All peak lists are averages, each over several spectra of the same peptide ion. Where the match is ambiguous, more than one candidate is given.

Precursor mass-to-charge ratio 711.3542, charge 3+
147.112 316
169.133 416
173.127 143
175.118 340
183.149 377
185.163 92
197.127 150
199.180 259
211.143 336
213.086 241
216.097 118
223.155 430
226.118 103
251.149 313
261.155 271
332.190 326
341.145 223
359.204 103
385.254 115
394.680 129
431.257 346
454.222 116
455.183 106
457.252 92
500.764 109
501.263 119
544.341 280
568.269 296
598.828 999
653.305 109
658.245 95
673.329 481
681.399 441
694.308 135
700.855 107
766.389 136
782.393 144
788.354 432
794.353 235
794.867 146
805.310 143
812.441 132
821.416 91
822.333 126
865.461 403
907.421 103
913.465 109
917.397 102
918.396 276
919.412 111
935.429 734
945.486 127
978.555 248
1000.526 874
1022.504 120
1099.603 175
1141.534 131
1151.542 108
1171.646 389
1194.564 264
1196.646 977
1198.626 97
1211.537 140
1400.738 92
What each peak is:
- 147.112: y1
- 261.155: y2
- 332.190: y3
- 431.257: y4
- 544.341: y5
- 681.399: y6
- 812.441: y7
- 913.465: y8
- 457.252: y8^2
- 1000.526: y9
- 500.764: y9^2
- 1099.603: y10
- 1196.646: y11
- 598.828: y11^2
- 1400.738: y13
- 700.855: y13^2
- 782.393: y14^2
- 211.143: b2
- 454.222: b5
- 794.867: b15^2
- 918.396: b9-18
- 183.149: a2
- 169.133: internal-PV-28
- 197.127: internal-PV
- 213.086: internal-PN[Deamidated]
- 223.155: internal-HI-28
- 251.149: internal-HI
- 341.145: internal-PN[Deamidated]GA
- 653.305: internal-PVSTMH
- 501.263: y9^2 13C
- 919.412: b9-18 13C
Proposed sequence: LPN[Deamidated]GAN[Deamidated]YGFPVSTMHIVANK, high
Explained intensity: 58% | Protein match: Glycine betaine/proline betaine-binding periplasmic protein (proX, P0AFM2) | Position in protein: 244-263

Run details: The analysed material came from Escherichia coli. Peptide fragmentation: HCD.